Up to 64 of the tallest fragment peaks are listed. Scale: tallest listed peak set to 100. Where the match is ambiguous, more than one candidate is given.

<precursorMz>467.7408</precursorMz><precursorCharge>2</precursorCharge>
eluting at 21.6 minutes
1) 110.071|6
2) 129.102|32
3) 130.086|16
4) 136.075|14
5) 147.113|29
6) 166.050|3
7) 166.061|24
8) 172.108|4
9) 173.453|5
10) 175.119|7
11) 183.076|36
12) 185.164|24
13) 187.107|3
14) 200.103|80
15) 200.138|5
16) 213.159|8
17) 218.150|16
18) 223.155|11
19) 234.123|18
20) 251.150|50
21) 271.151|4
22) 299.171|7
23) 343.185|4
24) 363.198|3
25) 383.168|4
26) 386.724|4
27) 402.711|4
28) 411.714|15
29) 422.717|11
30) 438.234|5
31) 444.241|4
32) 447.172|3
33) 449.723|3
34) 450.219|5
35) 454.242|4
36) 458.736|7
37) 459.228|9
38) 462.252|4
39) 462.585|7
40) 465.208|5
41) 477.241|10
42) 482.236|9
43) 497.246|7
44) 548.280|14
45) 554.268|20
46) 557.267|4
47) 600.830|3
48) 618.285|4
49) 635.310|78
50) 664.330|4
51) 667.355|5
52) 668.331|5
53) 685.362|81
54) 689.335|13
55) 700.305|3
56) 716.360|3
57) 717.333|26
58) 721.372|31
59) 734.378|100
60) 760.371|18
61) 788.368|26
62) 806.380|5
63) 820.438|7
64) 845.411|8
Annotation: 147.11 (y_1); 218.15 (y_2); 438.23 (y_4); 664.33 (y_6); 271.15 (b_2); 497.25 (b_4); 554.27 (b_5); 717.33 (b_6); 788.37 (b_7); 129.10 (y_1-H2O); 130.09 (y_1-NH3); 200.14 (y_2-H2O); 700.31 (b_6-NH3); 689.34 (a_6); 760.37 (a_7); 458.74 (precursor-H2O++); 459.23 (precursor-NH3++); 136.08 (Y immonium)
Potential peptides:
1. RNPEGYAK: near certain
Mods: none
Molecular formula: C40H63N13O13
Theoretical neutral mass: 933.4668 Da
Mass error: +0.2 ppm
Share of listed intensity explained: 26%
Cleavages seen: 5 of 7
Organism: Enterocloster hominis
Order not shown by the fragments: R1-N2, P3-E4
Likely also present: AQVSANSTR, 2+, precursor 467.24. Ions: 175.12 (y_1); 200.10 (b_2); 299.17 (b_3); 363.20 (y_3); 477.24 (y_4); 548.28 (y_5); 635.31 (y_6); 734.38 (y_7)

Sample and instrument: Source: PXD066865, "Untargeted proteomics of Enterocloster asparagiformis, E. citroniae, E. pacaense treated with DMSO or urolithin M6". The peptides result from digestion with trypsin. The instrument was Orbitrap Fusion.